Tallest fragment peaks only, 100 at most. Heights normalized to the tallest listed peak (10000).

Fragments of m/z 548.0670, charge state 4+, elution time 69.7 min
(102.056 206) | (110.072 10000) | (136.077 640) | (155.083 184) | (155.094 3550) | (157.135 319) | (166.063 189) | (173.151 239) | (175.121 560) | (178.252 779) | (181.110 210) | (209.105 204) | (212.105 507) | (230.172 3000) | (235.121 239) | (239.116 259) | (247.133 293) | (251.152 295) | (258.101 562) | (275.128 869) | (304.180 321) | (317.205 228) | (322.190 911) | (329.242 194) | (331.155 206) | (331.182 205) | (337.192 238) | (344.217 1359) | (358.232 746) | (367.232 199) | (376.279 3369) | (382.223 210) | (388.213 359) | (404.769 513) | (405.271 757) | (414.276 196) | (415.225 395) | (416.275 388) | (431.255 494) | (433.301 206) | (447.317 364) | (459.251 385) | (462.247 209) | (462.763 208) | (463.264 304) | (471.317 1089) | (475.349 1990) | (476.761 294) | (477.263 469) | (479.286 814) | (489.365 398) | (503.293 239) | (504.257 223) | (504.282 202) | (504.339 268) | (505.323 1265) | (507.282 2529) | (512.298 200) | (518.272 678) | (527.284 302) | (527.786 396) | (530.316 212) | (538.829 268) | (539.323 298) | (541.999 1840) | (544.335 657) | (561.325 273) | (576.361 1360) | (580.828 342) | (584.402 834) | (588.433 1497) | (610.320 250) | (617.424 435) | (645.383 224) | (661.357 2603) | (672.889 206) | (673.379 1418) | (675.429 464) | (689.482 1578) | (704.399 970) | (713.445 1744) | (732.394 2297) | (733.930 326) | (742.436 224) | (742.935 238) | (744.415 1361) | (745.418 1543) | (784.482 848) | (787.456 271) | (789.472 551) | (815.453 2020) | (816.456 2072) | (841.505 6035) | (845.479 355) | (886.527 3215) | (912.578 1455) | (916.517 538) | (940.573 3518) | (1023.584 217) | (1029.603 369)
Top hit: (+229.16)-NYPGAIAIHHPNVAEK(+229.16) (confidence 0.99)
Mods: a TMT 6/10/11-plex tag on the N-terminus and a TMT 6/10/11-plex tag on K16
Mass error: +10.5 ppm
Backbone bonds with an ion: 14 of 15
Protein match: Protease 1 (P15636)
Peptide ends: one end was not made by the enzyme
Peak assignments:
| m/z | ion |
|---|---|
| 102.06 | Imm-E |
| 110.07 | Imm-H |
| 136.08 | Imm-Y |
| 230.17 | cleaved tag |
| 322.19 | internal AIH |
| 344.22 | b(1) |
| 376.28 | y(1) |
| 388.21 | internal IHH |
| 459.25 | internal AIHH |
| 479.29 | a(2) |
| 503.29 | y(7)-H2O 2+ |
| 505.32 | y(2) |
| 507.28 | b(2) |
| 512.30 | y(7) 2+ |
| 576.36 | y(3) |
| 580.83 | y(8) 2+ |
| 661.36 | b(4) |
| 672.89 | y(10) 2+ |
| 675.43 | y(4) |
| 704.40 | a(5) |
| 732.39 | b(5) |
| 789.47 | y(5) |
| 845.48 | b(6) |
| 886.53 | y(6) |
| 916.52 | b(7) |
| 1023.58 | y(7) |
| 1029.60 | b(8) |

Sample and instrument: The sample is from Desulfitobacterium hafniense DCB-2. Recorded for this sample: strain: DCB-2; material: cells; extract: OFF-Gel peptide fraction; fraction: 09. The proteins were cleaved with trypsin. Fragmentation by HCD; spectra measured on Orbitrap Fusion Lumos.